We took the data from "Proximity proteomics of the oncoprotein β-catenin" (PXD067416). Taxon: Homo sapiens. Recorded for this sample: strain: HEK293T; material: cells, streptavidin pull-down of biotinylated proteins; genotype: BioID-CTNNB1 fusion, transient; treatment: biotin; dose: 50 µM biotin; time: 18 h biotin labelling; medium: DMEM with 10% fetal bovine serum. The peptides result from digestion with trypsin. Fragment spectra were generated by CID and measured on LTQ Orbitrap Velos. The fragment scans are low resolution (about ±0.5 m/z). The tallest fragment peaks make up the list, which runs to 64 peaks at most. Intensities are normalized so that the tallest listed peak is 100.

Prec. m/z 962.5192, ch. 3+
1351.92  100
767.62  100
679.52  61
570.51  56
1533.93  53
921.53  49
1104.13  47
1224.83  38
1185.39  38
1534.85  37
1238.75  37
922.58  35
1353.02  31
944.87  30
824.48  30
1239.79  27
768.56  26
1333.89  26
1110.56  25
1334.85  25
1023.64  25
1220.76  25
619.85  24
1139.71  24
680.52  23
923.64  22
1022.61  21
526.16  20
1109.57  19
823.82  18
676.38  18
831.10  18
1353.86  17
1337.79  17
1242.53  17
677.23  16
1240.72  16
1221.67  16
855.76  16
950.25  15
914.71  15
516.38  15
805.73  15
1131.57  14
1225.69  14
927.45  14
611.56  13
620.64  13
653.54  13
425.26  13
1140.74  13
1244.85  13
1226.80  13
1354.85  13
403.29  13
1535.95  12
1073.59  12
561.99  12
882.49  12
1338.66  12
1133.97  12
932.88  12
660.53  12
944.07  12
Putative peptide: QILGQLDGGSVAVLPVIDSTNQYLLDR at M+1, 35%; QILGQLDGGSVAVLPVIDSTN(deam)QYLLDR, 35%; QILGQLDGGSVAVLPVIDSTNQ(deam)YLLDR, 15%; another sequence or form, 15%
Source protein: Bifunctional ligase/repressor BirA (birA, P06709) | Taxon: Escherichia coli
Ions assigned (best match):
m/z 403.29: y3
m/z 516.38: y4
m/z 679.52: y5
m/z 921.53: y7
m/z 1022.61: y8
m/z 1109.57: y9
m/z 1224.83: y10
m/z 1337.79: y11
m/z 1533.93: y13
m/z 767.62: y13^2
m/z 653.54: b6
m/z 882.49: b9
m/z 1139.71: b12
m/z 570.51: b12^2
m/z 1238.75: b13
m/z 619.85: b13^2
m/z 1351.92: b14
m/z 676.38: b14^2
m/z 831.10: b17^2
m/z 1185.39: b23^2
m/z 1220.76: b13-H2O
m/z 1333.89: b14-H2O
m/z 680.52: y5 13C
m/z 922.58: y7 13C
m/z 1140.74: b12 13C
m/z 1221.67: b13-H2O 13C
m/z 1225.69: y10 13C
m/z 1239.79: b13 13C
m/z 1334.85: b14-H2O 13C
m/z 1338.66: y11 13C
m/z 1353.02: b14 13C
m/z 1534.85: y13 13C